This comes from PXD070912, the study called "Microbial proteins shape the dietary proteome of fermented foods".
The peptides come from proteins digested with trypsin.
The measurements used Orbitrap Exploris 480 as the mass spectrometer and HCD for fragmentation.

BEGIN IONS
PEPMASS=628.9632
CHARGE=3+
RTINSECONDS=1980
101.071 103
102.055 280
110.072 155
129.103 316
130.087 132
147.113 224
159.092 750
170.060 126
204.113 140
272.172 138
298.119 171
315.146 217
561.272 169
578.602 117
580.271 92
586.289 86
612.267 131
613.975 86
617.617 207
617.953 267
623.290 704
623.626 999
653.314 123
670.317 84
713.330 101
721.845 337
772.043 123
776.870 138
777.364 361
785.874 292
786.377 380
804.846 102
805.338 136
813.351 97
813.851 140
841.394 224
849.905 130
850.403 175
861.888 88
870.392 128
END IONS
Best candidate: WQQHQQESC(cam)REQLK 0.90
Formula: C78H121N27O26S | Matched intensity: 75% | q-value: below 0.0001 | Precursor neutral mass: 1883.868 Da | Order not shown by the fragments: Q5-Q12
Identified fragments: 101.071 (immonium Q); 102.055 (immonium E); 110.072 (immonium H); 129.103 (y1-H2O+); 130.087 (y1-NH3+); 147.113 (y1+); 159.092 (immonium W); 298.119 (b2-NH3+); 315.146 (b2+); 623.290 (parent-NH3+++); 623.626 (parent-NH3+++ isotope); 653.314 (y10++); 713.330 (y11-NH3++); 721.845 (y11++); 776.870 (y12-H2O++); 777.364 (y12-NH3++); 785.874 (y12++); 786.377 (y12++ isotope); 813.351 (b12++); 813.851 (b12++ isotope); 841.394 (y13-NH3++); 849.905 (y13++); 850.403 (y13++ isotope)